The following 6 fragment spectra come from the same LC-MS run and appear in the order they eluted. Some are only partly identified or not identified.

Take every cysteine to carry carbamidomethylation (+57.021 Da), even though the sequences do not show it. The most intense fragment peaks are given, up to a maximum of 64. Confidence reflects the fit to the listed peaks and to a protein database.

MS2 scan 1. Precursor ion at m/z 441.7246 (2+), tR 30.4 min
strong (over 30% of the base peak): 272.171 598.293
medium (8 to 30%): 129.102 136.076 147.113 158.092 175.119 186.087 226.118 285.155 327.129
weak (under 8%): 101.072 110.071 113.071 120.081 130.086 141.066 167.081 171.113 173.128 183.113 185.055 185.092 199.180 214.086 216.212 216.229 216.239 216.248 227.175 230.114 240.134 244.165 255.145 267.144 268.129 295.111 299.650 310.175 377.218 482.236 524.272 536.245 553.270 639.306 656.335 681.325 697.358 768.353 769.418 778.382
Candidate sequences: {"NAVPNDPR": 0.45}
Labelled peaks: 158.09 [a2+]; 171.11 [int AV]; 175.12 [y1+]; 186.09 [b2+]; 255.15 [y2-NH3+]; 267.14 [b3-H2O+]; 268.13 [b3-NH3+]; 272.17 [y2+]; 285.16 [b3+]; 299.65 [y5++]; 327.13 [int PND]; 598.29 [y5+]; 697.36 [y6+]

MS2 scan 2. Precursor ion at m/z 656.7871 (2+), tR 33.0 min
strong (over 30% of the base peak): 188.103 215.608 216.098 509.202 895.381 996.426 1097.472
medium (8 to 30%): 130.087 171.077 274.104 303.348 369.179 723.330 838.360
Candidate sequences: {"NTTTGDTLCSDK": 0.99}
PTMs: only the fixed ones
Theoretical neutral mass: 1311.5613 Da
Share of listed intensity explained: 71%
Labelled peaks: 130.09 [y1-NH3+]; 188.10 [a2+]; 216.10 [b2+]; 274.10 [int TGD]; 509.20 [y4+]; 723.33 [y6+]; 838.36 [y7+]; 895.38 [y8+]; 996.43 [y9+]; 1097.47 [y10+]

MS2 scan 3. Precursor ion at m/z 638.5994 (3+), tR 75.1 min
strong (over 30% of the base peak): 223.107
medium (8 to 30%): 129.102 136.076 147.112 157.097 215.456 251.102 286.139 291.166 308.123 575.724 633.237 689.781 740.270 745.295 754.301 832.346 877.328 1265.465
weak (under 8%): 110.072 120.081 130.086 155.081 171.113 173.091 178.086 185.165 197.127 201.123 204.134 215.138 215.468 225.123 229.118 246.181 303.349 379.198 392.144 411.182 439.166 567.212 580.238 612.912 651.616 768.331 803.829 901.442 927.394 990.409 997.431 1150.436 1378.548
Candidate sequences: not identified

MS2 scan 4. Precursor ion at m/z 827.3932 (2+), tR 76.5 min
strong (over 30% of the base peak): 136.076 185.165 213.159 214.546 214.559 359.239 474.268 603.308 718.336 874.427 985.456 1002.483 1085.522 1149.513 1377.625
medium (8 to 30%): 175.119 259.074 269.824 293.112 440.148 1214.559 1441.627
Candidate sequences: no confident match

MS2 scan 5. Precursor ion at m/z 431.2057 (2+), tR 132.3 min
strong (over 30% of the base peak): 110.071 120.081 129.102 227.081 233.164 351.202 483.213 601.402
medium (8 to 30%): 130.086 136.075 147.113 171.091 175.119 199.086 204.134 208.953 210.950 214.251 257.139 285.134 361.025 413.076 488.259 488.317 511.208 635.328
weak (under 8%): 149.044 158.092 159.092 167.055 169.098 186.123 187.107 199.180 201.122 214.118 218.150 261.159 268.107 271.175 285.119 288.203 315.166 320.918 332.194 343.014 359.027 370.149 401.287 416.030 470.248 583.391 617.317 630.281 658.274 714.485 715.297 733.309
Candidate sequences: {"VNHCFGK": 0.25}
Labelled peaks: 110.07 [immonium H]; 120.08 [immonium F]; 129.10 [y1-H2O+]; 130.09 [y1-NH3+]; 147.11 [y1+]; 186.12 [a2+]; 187.11 [y2-NH3+]; 204.13 [y2+]; 214.12 [b2+]; 351.20 [y3+]; 483.21 [a4+]; 511.21 [b4+]; 630.28 [a5+]; 658.27 [b5+]; 715.30 [b6+]

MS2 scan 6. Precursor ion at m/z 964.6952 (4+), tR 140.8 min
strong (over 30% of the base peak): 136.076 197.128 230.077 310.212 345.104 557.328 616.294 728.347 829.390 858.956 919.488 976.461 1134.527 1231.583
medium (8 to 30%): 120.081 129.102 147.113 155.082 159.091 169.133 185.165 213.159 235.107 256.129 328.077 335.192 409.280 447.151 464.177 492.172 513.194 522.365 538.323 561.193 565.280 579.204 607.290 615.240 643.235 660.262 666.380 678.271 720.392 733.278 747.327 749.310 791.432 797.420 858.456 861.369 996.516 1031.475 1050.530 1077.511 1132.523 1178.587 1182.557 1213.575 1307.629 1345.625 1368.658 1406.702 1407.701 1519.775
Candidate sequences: no reliable match

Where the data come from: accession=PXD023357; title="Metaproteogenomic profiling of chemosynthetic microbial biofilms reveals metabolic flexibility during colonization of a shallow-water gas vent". Metaproteogenomic study of filamentous chemosynthetic microbial biofilms at a shallow-water CO2/H2S gas vent, comparing a young biofilm (grown 4 days on glass slides) with an established filament community on rocks. One sample of each stage was analysed by label-free metaproteomics, with metagenomes used for protein identification. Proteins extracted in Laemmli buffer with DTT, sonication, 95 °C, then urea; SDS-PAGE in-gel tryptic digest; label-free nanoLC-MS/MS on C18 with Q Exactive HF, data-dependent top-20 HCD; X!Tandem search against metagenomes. The sample: organism: microbial mat metagenome (Epsilon- and Gammaproteobacteria); material: filamentous microbial biofilm; setting: shallow-water marine gas vent, about 3 m depth; extract: total protein, Laemmli buffer and urea, in-gel trypsin digest; method: label-free nanoLC-MS/MS, C18, Q Exactive HF, data-dependent acquisition. The protease used was trypsin.